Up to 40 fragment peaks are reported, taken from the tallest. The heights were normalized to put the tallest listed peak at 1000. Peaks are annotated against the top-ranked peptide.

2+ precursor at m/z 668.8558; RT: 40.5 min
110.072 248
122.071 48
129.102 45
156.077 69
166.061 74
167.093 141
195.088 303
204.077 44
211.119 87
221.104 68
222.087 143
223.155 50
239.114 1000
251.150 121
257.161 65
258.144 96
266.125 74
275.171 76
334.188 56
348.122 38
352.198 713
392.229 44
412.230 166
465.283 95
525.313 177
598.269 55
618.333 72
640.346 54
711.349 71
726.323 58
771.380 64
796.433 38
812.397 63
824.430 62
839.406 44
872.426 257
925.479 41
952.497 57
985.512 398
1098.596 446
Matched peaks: 275.17 y2 +QK; 412.23 y3 +H; 525.31 y4 +L; 640.35 y5 +D; 771.38 y6 +M; 872.43 y7 +T; 985.51 y8 +I; 1098.60 y9 +L; 618.33 y10^2+ +H; 239.11 b2 +TH; 352.20 b3 +L; 465.28 b4 +I; 812.40 b7 +TMD; 925.48 b8 +L; 129.10 y1-18; 257.16 y2-18; 258.14 y2-17; 221.10 b2-18; 334.19 b3-18; 211.12 a2; 223.16 int HL-28; 251.15 int HL; 266.13 int HQ; 348.12 int TMD; 110.07 imm H
Best candidate: THLITMDLHQK
Confidence in the match: 50%
Runners-up: THIITMDLHQK, probability 50%
Leucine and isoleucine cannot be told apart here.

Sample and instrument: The sample material stems from Homo sapiens. How were the ions fragmented? By HCD.